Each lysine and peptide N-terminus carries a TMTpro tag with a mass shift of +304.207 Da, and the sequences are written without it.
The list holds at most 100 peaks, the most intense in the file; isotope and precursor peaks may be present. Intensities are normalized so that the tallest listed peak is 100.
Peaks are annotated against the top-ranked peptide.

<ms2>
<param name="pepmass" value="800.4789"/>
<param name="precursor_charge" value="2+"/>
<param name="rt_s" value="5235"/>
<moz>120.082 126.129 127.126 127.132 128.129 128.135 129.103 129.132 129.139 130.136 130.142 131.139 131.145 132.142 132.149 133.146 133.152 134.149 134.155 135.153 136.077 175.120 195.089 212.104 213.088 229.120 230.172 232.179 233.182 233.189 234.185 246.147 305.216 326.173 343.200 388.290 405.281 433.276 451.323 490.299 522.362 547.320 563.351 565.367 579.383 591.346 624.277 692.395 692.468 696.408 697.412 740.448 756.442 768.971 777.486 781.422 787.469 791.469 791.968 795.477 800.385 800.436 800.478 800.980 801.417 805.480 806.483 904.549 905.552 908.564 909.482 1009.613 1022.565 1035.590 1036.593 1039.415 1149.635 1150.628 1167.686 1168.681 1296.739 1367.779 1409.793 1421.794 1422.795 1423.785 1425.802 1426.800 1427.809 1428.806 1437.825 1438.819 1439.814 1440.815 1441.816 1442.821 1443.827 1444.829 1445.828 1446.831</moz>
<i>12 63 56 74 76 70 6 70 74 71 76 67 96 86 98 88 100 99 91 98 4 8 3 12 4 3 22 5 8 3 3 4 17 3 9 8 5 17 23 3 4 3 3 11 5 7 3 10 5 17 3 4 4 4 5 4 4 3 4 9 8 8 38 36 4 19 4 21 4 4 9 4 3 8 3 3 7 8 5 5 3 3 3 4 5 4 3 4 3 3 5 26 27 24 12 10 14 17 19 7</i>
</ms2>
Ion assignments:
451.323	y1 +K
565.367	y2 +N
696.408	y3 +M
795.477	y4 +V
908.564	y5 +L
1009.613	y6 +T
1167.686	y8 +GT
433.276	b1 +Q
490.299	b2 +G
591.346	b3 +T
692.395	b4 +T
805.480	b5 +L
904.549	b6 +V
1035.590	b7 +M
1149.635	b8 +N
547.320	y7-NH3++
787.469	b5-H2O
405.281	a1
563.351	a3
777.486	a5
791.469	p-H2O++
791.968	p-NH3++
800.478	p++
305.216	cleaved tag
126.129	tag reporter
127.126	tag reporter
127.132	tag reporter
128.129	tag reporter
128.135	tag reporter
129.132	tag reporter
129.139	tag reporter
130.136	tag reporter
130.142	tag reporter
131.139	tag reporter
131.145	tag reporter
132.142	tag reporter
132.149	tag reporter
133.146	tag reporter
133.152	tag reporter
134.149	tag reporter
134.155	tag reporter
135.153	tag reporter
697.412	y3 13C
800.980	p++ 13C
806.483	b5 13C
905.552	b6 13C
1036.593	b7 13C
1168.681	y8 13C
Putative peptide: QGTTLVMNK
Confidence: very strong, 99%
Mods: only the fixed ones; Molecular formula: C57[13C]14H124N14[15N]4O20S; Calculated monoisotopic mass: 1598.9311 Da; Intensity explained: 82%; Bonds covered: 8 of 8; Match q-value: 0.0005; Measured neutral mass: 1598.943 Da; Order not fixed by the main ion series: none

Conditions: Sample species: Mus musculus. The sample: run type: fraction series; material: hippocampus; fraction: 9. Protein cleavage by trypsin. How were the spectra acquired? On Orbitrap Exploris 480, using HCD.